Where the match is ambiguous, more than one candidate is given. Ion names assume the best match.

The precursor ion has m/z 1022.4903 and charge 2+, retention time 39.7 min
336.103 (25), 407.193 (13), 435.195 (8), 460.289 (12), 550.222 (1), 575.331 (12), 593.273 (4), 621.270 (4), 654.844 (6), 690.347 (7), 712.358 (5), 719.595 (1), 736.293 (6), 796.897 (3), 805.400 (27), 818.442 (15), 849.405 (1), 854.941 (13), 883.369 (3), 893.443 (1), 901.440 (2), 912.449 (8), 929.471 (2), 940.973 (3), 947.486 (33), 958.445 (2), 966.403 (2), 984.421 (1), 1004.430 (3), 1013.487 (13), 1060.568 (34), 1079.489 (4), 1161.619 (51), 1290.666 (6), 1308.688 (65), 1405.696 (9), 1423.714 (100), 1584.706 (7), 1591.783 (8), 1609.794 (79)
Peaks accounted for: {"460.29": "y4", "690.35": "y6", "818.44": "y7", "947.49": "y8", "1060.57": "y9", "1161.62": "y10", "1308.69": "y11", "654.84": "y11^2+", "1423.71": "y12", "712.36": "y12^2+", "1609.79": "y13", "805.40": "y13^2+", "854.94": "y14^2+", "912.45": "y15^2+", "940.97": "y16^2+", "435.20": "b4", "621.27": "b5", "736.29": "b6", "883.37": "b7", "984.42": "b8", "1584.71": "b13", "849.41": "b14^2+", "929.47": "y8-18", "1290.67": "y11-18", "1405.70": "y12-18", "1591.78": "y13-18", "796.90": "y13-17^2+", "966.40": "b8-18", "1079.49": "b9-18", "407.19": "a4", "593.27": "a5", "1013.49": "parent-18^2+"}
Peptide matches: {"YGDVWDFTIEKDDIATR": "confident, 99%"}
Mods: none
Theoretical neutral mass: 2042.9585 Da
Precursor error: +3.7 ppm
Intensity explained: 92%
Cleavages seen: 13 of 16
Residues whose order the peaks leave open: A15-R17

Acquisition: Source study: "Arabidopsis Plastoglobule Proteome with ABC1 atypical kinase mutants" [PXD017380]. The biological source of the sample is Arabidopsis thaliana. Conditions of this sample: strain: Col-0; time: 2.5 weeks growth; medium: soil, 16 hour photoperiod. The peptides come from proteins digested with trypsin. The mass spectrometer used for acquisition was Q Exactive.